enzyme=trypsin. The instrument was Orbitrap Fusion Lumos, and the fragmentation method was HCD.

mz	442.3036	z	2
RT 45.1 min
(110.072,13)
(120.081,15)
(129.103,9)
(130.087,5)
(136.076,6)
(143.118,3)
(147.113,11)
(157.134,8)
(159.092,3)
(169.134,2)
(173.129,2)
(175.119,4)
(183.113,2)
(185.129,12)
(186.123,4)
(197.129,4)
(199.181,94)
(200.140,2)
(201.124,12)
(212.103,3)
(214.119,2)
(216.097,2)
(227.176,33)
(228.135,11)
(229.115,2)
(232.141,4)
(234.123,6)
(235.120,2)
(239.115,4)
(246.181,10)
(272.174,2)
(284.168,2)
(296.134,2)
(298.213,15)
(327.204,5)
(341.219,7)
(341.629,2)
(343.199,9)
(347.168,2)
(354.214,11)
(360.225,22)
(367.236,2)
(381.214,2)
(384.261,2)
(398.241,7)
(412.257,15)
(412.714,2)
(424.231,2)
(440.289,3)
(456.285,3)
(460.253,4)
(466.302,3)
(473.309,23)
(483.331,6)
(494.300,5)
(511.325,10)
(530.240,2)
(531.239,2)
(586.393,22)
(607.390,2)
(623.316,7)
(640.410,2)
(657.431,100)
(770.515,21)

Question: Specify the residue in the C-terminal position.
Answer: Lysine [K].

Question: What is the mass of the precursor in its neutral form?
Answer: 882.593 Da, calculated as (m/z − 1.00728) × 2.

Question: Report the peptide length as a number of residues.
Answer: It has 8 residues.

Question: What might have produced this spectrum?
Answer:
1) LLALLNVK (prob. 0.99)

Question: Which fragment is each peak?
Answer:
m/z 657.431: y6
m/z 199.181: a2
m/z 227.176: b2
m/z 473.309: y4
m/z 586.393: y5
m/z 360.225: y3
m/z 770.515: y7
m/z 412.257: ALLN internal
m/z 298.213: b3
m/z 185.129: LA internal
m/z 228.135: LN internal
m/z 147.113: y1
m/z 246.181: y2
m/z 129.103: y1-H2O
m/z 343.199: y3-NH3
m/z 157.134: LA-CO internal
m/z 341.219: LLN internal
m/z 130.087: y1-NH3
m/z 327.204: LNV internal
m/z 186.123: NV-CO internal
m/z 456.285: y4-NH3
m/z 440.289: LLNV internal
m/z 214.119: NV internal
m/z 200.140: LN-CO internal
m/z 640.410: y6-NH3